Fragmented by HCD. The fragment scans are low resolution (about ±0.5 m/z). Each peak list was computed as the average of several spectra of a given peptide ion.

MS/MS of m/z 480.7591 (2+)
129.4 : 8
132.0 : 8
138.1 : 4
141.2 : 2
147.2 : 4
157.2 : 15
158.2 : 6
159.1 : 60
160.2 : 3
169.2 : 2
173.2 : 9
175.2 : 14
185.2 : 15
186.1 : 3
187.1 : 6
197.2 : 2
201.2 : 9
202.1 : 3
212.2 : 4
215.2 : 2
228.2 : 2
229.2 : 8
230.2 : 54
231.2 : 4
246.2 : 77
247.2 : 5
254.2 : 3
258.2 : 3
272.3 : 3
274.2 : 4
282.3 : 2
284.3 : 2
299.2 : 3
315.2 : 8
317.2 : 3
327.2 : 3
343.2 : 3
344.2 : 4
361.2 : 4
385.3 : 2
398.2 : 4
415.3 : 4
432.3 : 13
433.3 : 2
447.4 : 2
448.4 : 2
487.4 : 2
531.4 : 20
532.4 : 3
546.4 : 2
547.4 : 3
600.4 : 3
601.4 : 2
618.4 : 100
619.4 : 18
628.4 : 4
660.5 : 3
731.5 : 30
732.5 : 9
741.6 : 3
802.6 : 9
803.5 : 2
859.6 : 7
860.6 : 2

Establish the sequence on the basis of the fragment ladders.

With m/z 480.7591 and charge 2+, the precursor has a neutral mass of 959.504 Da.

y ladder, starting at 19.018 for water plus a proton, read from the C-terminus:
y1 175.2: +156.2 = R
y2 246.2: +71.0 = A
y3 361.2: +115.0 = D
y4 432.3: +71.1 = A
y5 531.4: +99.1 = V
y6 618.4: +87.0 = S
y7 731.5: +113.1 = L/I
y8 802.6: +71.1 = A
y9 859.6: +57.0 = G
From the final y ion to the whole peptide (MH+): 100.9 = T

b series (read from the N-terminus; start 1.007, a proton):
b2 159.1: +158.1 = maybe A + S, or G + T; order not shown
b3 230.2: +71.1 = A

The peptide comes out as TGAISVADAR, calculated mass 959.504 Da. The steps do not tell L from I, so the letters chosen there are not shown by the ladders.

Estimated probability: 0.99
Peak labels: b(2)-H2O = 141.2 | y(1)-H2O = 157.2 | b(2) = 159.1 | y(1) = 175.2 | b(3)-H2O = 212.2 | y(2)-H2O = 228.2 | y(2)-NH3 = 229.2 | b(3) = 230.2 | y(2) = 246.2 | a(4) = 315.2 | y(3)-NH3 = 344.2 | y(3) = 361.2 | y(4)-NH3 = 415.3 | y(4) = 432.3 | y(4) iso1 = 433.3 | y(5) = 531.4 | y(5) iso1 = 532.4 | y(6) = 618.4 | y(6) iso1 = 619.4 | y(7) = 731.5 | y(7) iso1 = 732.5 | y(8) = 802.6 | y(8) iso1 = 803.5 | y(9) = 859.6 | y(9) iso1 = 860.6